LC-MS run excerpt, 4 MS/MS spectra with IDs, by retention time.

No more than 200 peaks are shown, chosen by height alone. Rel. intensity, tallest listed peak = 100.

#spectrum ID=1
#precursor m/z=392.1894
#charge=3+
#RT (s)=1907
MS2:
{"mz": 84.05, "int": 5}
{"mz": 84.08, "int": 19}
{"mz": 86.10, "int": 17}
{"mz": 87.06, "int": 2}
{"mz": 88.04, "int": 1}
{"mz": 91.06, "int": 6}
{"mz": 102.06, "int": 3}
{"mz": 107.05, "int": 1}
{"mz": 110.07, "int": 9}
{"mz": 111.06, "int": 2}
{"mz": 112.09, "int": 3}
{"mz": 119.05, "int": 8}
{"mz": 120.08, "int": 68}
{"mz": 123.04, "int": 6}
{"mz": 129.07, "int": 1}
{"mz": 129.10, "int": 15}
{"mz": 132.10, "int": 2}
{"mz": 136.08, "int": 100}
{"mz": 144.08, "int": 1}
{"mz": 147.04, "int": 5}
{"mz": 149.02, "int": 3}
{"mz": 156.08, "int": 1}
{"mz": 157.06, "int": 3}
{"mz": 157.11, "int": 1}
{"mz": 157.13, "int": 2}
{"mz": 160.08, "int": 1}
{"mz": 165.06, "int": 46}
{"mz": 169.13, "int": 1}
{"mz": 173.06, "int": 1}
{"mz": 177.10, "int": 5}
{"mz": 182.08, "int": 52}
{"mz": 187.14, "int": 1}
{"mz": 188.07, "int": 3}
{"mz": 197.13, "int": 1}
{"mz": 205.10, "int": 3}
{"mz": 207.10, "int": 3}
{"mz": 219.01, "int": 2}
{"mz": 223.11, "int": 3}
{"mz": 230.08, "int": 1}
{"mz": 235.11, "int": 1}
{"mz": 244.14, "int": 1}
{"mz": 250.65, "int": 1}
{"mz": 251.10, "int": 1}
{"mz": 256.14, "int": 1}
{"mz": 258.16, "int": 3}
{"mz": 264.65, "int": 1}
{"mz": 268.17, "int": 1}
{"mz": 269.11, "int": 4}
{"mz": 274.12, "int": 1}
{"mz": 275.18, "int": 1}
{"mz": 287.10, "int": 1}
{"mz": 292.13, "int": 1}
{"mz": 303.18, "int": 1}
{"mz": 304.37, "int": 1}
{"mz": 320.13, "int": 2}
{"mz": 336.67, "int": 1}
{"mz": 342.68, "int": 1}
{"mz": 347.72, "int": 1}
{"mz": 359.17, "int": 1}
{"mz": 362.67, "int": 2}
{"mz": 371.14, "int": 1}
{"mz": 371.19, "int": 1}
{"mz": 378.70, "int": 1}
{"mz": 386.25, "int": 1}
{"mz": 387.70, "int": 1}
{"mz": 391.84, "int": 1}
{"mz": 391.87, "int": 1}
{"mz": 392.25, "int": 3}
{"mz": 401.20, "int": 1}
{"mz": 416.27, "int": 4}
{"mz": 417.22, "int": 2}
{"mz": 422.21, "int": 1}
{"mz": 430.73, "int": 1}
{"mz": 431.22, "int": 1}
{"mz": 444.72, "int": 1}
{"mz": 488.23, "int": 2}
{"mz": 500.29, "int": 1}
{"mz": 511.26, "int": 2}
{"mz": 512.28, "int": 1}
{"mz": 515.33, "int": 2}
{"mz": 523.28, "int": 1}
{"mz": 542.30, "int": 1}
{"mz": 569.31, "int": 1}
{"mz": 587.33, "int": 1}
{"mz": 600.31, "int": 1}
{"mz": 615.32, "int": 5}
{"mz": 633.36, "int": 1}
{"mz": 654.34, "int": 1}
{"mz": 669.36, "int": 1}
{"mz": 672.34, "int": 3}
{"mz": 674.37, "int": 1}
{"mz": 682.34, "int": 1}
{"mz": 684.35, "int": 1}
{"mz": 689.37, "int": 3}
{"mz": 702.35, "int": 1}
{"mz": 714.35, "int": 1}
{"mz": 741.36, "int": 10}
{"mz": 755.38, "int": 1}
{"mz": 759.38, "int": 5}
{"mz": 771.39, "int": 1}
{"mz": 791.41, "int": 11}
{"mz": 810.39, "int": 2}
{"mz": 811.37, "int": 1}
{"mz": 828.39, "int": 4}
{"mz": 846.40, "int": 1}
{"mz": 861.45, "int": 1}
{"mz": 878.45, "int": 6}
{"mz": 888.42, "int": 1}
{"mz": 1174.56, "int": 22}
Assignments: 182.08 -> y1+ | 269.11 -> y2+ | 258.16 -> b2+ | 386.25 -> b3+ | 500.29 -> b4+ | 250.65 -> b4++ | 615.32 -> b5+ | 672.34 -> b6+ | 336.67 -> b6++ | 251.10 -> y2-H2O+ | 654.34 -> b6-H2O+ | 401.20 -> b7-H2O++ | 888.42 -> b8-H2O+ | 444.72 -> b8-H2O++ | 488.23 -> b9-H2O++ | 587.33 -> a5+ | 1174.56 -> parent+ | 173.06 -> internal DG | 177.10 -> internal GF-CO | 205.10 -> internal GF | 230.08 -> internal ND | 235.11 -> internal FS | 274.12 -> internal GFS-H2O | 292.13 -> internal GFS | 320.13 -> internal DGF | 84.08 -> imm(K-NH3) | 87.06 -> imm(N) | 88.04 -> imm(D) | 112.09 -> imm(R-NH3) | 120.08 -> imm(F) | 136.08 -> imm(Y)
Putative IDs:
1. RTKNDGFSSY (strong, 95%)
PTMs: none

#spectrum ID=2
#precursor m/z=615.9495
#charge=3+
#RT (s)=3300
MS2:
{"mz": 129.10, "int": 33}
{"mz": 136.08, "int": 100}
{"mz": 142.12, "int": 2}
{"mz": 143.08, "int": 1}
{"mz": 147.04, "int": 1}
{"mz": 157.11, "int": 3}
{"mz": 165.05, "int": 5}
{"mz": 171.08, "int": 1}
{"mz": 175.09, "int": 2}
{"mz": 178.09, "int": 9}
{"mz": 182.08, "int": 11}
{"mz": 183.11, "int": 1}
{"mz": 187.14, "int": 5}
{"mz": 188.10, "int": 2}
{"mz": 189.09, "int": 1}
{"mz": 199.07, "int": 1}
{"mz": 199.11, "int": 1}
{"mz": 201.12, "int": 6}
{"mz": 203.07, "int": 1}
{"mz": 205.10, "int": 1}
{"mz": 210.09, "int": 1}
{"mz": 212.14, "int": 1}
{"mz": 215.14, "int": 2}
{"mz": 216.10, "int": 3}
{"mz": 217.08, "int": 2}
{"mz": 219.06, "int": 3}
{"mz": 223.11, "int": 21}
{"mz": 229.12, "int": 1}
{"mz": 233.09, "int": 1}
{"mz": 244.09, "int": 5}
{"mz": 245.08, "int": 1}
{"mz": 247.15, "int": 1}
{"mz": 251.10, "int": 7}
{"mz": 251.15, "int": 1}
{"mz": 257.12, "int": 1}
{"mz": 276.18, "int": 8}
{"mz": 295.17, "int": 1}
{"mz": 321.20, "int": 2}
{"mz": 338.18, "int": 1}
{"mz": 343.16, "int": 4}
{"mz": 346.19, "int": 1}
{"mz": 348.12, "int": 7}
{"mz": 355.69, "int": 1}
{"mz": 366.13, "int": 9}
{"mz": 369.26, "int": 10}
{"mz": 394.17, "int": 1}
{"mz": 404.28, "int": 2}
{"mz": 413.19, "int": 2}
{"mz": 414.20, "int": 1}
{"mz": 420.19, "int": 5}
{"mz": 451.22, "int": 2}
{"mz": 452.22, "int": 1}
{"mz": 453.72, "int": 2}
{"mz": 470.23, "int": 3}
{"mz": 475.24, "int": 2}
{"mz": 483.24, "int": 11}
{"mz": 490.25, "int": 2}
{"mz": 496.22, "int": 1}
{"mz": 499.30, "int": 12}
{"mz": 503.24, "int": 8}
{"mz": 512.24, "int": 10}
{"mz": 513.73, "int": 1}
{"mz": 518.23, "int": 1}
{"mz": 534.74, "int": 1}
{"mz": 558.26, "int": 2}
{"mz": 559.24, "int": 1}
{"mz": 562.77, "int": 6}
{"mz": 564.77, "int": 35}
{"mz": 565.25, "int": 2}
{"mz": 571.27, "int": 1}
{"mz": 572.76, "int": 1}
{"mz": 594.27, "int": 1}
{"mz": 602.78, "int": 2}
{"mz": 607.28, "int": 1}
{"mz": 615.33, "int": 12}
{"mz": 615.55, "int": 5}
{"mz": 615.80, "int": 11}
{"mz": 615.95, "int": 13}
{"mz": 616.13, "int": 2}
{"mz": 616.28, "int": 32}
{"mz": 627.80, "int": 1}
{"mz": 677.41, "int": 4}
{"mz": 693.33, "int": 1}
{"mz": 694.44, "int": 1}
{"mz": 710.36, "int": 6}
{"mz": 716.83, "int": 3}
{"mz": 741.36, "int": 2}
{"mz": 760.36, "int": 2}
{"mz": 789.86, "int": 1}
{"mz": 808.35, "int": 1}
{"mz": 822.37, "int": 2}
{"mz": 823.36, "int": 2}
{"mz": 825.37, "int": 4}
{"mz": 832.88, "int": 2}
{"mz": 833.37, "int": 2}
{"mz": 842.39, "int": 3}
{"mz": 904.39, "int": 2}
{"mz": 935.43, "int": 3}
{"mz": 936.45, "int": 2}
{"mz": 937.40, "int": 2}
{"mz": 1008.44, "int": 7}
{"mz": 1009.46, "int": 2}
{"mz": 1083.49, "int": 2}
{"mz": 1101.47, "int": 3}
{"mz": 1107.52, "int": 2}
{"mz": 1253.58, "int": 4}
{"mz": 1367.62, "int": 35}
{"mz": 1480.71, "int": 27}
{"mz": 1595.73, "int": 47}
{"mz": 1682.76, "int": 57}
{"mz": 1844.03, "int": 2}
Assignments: 182.08 -> y1+ | 338.18 -> y2+ | 710.36 -> y5+ | 355.69 -> y5++ | 413.19 -> y6++ | 562.77 -> y9++ | 1253.58 -> y10+ | 1367.62 -> y11+ | 1480.71 -> y12+ | 1595.73 -> y13+ | 1682.76 -> y14+ | 251.10 -> b2+ | 366.13 -> b3+ | 832.88 -> b14++ | 693.33 -> y5-NH3+ | 808.35 -> y6-NH3+ | 937.40 -> y7-NH3+ | 1008.44 -> y8-NH3+ | 1107.52 -> y9-NH3+ | 789.86 -> y13-NH3++ | 833.37 -> y14-NH3++ | 233.09 -> b2-H2O+ | 348.12 -> b3-H2O+ | 223.11 -> a2+ | 615.95 -> parent+++ | 189.09 -> internal ES-CO | 199.07 -> internal ES-H2O | 201.12 -> internal DI-CO | 203.07 -> internal SD | 216.10 -> internal NE-CO | 217.08 -> internal ES | 229.12 -> internal DI | 244.09 -> internal NE | 245.08 -> internal ED | 343.16 -> internal DIN | 414.20 -> internal NEVA | 136.08 -> imm(Y)
Putative IDs:
1. YSDINEVAEDESRRY (very strong, 99%)
PTMs: none

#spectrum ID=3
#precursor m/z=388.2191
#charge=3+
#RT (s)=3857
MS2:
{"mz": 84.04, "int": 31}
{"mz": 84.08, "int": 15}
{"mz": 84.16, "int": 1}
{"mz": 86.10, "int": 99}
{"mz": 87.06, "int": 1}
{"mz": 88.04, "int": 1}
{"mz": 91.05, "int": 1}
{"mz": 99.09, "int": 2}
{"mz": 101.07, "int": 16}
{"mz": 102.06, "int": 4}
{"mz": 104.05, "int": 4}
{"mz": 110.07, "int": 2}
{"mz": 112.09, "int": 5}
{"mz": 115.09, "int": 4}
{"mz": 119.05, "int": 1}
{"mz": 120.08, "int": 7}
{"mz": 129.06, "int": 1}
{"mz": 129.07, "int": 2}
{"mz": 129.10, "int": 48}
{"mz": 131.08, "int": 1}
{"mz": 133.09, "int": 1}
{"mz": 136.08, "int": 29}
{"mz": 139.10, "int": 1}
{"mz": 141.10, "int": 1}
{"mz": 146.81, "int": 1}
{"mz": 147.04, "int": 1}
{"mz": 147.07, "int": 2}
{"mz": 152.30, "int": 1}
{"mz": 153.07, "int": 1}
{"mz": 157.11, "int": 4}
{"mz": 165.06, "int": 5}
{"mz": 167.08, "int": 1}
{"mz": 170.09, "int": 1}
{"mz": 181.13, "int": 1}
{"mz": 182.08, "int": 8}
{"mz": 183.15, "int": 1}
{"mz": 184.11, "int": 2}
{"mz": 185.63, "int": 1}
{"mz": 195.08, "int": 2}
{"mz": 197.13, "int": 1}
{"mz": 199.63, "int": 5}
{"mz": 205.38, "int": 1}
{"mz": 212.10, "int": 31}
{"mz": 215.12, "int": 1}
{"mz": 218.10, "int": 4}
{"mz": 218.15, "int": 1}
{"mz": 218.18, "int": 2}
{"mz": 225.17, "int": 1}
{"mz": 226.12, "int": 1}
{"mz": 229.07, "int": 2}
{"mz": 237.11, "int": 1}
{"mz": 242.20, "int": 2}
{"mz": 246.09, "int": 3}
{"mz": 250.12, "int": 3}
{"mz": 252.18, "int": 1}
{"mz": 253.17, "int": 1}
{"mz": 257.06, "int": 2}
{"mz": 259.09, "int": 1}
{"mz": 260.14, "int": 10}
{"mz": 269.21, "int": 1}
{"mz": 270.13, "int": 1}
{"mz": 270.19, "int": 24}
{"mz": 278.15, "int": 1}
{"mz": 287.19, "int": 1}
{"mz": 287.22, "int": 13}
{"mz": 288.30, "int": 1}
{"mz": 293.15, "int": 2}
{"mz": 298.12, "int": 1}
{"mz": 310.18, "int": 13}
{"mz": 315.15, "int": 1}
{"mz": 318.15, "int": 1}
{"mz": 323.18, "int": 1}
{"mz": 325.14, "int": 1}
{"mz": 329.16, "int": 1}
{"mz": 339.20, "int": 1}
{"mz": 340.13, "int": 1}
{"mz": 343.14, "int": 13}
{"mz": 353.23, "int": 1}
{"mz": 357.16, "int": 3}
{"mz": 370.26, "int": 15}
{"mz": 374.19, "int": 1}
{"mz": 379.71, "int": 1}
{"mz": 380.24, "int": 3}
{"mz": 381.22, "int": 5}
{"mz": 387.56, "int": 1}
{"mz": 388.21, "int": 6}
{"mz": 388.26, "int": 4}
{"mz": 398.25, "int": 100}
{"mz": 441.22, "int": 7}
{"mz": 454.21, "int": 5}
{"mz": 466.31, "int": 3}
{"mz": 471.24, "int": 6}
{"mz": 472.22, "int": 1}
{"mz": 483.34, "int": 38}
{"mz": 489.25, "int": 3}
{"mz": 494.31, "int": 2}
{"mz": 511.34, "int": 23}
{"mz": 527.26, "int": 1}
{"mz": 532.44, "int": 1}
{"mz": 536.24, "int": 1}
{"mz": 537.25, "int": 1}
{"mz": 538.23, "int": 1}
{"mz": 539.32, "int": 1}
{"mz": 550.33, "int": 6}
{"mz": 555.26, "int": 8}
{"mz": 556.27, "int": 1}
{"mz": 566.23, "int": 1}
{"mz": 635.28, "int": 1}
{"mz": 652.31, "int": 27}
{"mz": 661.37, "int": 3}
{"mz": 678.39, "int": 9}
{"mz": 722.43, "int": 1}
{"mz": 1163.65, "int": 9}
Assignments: 182.08 -> y1+ | 310.18 -> y2+ | 441.22 -> y3+ | 555.26 -> y4+ | 652.31 -> y5+ | 270.19 -> b2+ | 398.25 -> b3+ | 199.63 -> b3++ | 511.34 -> b4+ | 722.43 -> b6+ | 293.15 -> y2-NH3+ | 537.25 -> y4-H2O+ | 538.23 -> y4-NH3+ | 635.28 -> y5-NH3+ | 318.15 -> y5-NH3++ | 252.18 -> b2-H2O+ | 253.17 -> b2-NH3+ | 380.24 -> b3-H2O+ | 381.22 -> b3-NH3+ | 494.31 -> b4-NH3+ | 242.20 -> a2+ | 370.26 -> a3+ | 483.34 -> a4+ | 184.11 -> internal PN-CO | 212.10 -> internal PN | 218.10 -> internal NM-CO | 246.09 -> internal NM | 260.14 -> internal MK | 339.20 -> internal QLP | 343.14 -> internal PNM | 374.19 -> internal NMK | 471.24 -> internal PNMK | 84.04 -> imm(Q-NH3) | 84.08 -> imm(K-NH3) | 86.10 -> imm(L/I) | 87.06 -> imm(N) | 101.07 -> imm(Q) | 104.05 -> imm(M) | 112.09 -> imm(R-NH3) | 136.08 -> imm(Y)
Putative IDs:
1. RLQLPNMKY (very strong, 99%)
PTMs: none

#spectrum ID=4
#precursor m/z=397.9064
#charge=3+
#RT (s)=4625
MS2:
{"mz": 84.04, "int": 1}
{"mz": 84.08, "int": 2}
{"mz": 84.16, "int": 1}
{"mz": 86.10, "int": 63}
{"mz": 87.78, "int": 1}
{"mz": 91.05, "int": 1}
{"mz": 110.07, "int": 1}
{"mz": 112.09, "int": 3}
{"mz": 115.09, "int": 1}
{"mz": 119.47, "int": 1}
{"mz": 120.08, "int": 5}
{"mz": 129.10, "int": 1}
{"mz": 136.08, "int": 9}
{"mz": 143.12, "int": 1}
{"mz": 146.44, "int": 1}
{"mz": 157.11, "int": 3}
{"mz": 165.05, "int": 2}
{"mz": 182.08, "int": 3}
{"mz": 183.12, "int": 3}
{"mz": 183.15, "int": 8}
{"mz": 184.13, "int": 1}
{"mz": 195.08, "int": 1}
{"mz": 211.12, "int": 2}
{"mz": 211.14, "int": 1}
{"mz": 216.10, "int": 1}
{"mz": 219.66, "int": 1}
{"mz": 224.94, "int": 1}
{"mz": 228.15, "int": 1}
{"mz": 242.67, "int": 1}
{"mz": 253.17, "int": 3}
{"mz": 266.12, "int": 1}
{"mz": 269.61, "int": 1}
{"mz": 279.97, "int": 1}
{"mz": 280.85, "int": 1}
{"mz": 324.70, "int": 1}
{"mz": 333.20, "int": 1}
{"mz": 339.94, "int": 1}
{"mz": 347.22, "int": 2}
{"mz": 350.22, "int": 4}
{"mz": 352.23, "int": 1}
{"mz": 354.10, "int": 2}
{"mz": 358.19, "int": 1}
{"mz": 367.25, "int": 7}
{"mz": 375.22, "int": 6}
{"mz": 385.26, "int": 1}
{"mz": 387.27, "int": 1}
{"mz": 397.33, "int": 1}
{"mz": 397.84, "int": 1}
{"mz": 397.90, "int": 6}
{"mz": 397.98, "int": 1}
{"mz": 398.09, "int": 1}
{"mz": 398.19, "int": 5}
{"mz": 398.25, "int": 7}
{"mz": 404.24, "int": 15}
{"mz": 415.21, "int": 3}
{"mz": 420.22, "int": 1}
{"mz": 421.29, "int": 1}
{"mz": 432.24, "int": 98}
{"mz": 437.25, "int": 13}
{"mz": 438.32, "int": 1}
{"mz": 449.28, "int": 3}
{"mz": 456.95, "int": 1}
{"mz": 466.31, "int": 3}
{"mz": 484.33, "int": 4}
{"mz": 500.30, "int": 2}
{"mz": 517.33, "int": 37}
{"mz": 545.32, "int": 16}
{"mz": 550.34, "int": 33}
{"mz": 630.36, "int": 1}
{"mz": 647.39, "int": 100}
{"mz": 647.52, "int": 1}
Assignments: 182.08 -> y1+ | 437.25 -> y3+ | 550.34 -> y4+ | 647.39 -> y5+ | 228.15 -> b2+ | 375.22 -> b3+ | 432.24 -> b4+ | 545.32 -> b5+ | 630.36 -> y5-NH3+ | 211.12 -> b2-NH3+ | 358.19 -> b3-NH3+ | 415.21 -> b4-NH3+ | 347.22 -> a3+ | 404.24 -> a4+ | 517.33 -> a5+ | 397.90 -> parent+++ | 183.15 -> internal IP-CO | 211.14 -> internal IP | 367.25 -> internal PIR | 466.31 -> internal PIRV | 86.10 -> imm(L/I) | 112.09 -> imm(R-NH3) | 120.08 -> imm(F) | 136.08 -> imm(Y)
Putative IDs:
1. RAFGIPIRVY (very strong, 99%)
PTMs: none

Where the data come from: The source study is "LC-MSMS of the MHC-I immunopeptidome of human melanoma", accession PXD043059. Organism of origin: Homo sapiens. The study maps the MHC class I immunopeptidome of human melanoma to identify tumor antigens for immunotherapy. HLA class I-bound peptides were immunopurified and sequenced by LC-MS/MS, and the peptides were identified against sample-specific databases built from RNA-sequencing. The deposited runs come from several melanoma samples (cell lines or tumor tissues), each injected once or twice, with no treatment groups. Digestion enzyme: none used. Instrument = orbitrap.